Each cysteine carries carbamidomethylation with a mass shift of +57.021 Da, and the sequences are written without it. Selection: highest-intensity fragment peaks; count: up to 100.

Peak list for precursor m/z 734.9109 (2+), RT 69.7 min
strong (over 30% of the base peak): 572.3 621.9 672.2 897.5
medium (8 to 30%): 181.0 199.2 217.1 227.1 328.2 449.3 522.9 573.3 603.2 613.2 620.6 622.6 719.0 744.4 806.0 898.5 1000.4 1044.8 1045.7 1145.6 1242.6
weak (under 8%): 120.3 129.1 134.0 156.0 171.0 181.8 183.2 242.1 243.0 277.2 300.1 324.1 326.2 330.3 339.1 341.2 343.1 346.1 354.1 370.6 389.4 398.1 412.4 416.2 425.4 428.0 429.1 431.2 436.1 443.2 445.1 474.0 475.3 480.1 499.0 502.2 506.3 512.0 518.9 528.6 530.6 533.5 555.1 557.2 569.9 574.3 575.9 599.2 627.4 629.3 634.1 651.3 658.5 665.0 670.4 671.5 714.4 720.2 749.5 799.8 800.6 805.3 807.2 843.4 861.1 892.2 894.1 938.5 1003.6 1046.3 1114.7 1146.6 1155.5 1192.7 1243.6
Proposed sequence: LLPTFPLDPTQAR - very strong, 99%
Calculated monoisotopic mass: 1467.8086 Da | Mass error: -0.9 ppm | Explained intensity: 36% | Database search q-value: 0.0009
Peaks accounted for: 199.2 a2 | 227.1 b2 | 425.4 b4 | 449.3 y8++ | 475.3 y4 | 522.9 y9++ | 572.3 y5 or b5 | 621.9 y11++ | 897.5 y8 | 898.5 y8 isotope | 1145.6 y10 | 1146.6 y10 isotope | 1242.6 y11 | 1243.6 y11 isotope

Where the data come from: Cleavage enzyme: trypsin. Fragmentation was carried out by HCD, with Orbitrap Fusion as the instrument. Fragments were measured at unit resolution, so match them within 0.5 m/z.